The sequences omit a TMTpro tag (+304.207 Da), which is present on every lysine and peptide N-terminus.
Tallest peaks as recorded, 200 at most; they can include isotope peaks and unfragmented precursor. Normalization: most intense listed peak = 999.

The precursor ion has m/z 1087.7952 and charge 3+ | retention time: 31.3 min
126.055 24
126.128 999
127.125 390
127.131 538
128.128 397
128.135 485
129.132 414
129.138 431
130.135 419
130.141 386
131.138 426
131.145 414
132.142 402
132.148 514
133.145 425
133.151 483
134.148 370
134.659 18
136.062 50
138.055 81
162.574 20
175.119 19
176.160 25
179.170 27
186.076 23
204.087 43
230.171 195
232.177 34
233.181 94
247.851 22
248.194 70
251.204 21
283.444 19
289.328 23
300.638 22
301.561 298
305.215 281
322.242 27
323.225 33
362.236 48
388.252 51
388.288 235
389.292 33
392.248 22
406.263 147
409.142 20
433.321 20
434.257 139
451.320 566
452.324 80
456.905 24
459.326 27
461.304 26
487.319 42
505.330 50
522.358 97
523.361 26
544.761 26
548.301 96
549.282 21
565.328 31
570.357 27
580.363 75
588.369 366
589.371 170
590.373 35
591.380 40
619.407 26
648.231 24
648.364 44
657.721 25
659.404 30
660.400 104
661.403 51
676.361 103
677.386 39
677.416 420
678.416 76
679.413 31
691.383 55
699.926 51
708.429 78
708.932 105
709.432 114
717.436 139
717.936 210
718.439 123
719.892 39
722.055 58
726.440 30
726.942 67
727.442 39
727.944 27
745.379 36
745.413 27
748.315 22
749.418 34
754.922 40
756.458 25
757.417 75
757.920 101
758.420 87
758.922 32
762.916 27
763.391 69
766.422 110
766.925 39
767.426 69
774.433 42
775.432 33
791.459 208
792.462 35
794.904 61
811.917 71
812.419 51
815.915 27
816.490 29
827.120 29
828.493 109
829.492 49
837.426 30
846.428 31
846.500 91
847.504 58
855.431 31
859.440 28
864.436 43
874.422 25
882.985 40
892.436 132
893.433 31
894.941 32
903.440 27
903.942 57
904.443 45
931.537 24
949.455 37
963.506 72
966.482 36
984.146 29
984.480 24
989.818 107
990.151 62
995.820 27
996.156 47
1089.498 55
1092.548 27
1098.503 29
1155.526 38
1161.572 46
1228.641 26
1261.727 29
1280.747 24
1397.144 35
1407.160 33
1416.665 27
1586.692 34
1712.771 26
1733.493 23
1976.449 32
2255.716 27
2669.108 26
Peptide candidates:
- ENQSEGKGS[Phospho]DS[Phospho]DS[Phospho]EGDNPEK | highly likely, 95%
PTMs: phosphorylation on S9, phosphorylation on S11 and phosphorylation on S13
Chemical formula: C104[13C]21H203N28[15N]6O60P3
Cleavages seen: 14 of 19
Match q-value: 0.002
What each peak is: {"451.32": "y1", "580.36": "y2", "677.42": "y3", "791.46": "y4", "963.51": "y6", "1092.55": "y7", "434.26": "b1", "548.30": "b2", "676.36": "b3", "763.39": "b4", "892.44": "b5", "949.46": "b6", "691.38": "b7^2", "719.89": "b8^2", "659.40": "y3-18", "774.43": "y4-17", "1161.57": "y8-98", "745.38": "b4-18", "874.42": "b5-18", "811.92": "b10-98^2", "406.26": "a1", "648.36": "a3", "864.44": "a5", "305.22": "intact tag", "126.13": "reporter", "127.13": "reporter", "127.13": "reporter", "128.13": "reporter", "128.14": "reporter", "129.13": "reporter", "129.14": "reporter", "130.14": "reporter", "130.14": "reporter", "131.14": "reporter", "131.15": "reporter", "132.14": "reporter", "132.15": "reporter", "133.15": "reporter", "133.15": "reporter", "134.15": "reporter", "452.32": "y1 isotope", "678.42": "y3 isotope", "679.41": "y3 2nd isotope", "775.43": "y4-17 isotope", "792.46": "y4 isotope", "812.42": "b10-98^2 isotope", "893.43": "b5 isotope"}

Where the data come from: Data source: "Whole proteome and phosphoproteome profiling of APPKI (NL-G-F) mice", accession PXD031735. Biological source: Mus musculus. The sample was digested using trypsin. The fragmentation method was HCD, and the measurements were made on Q Exactive HF.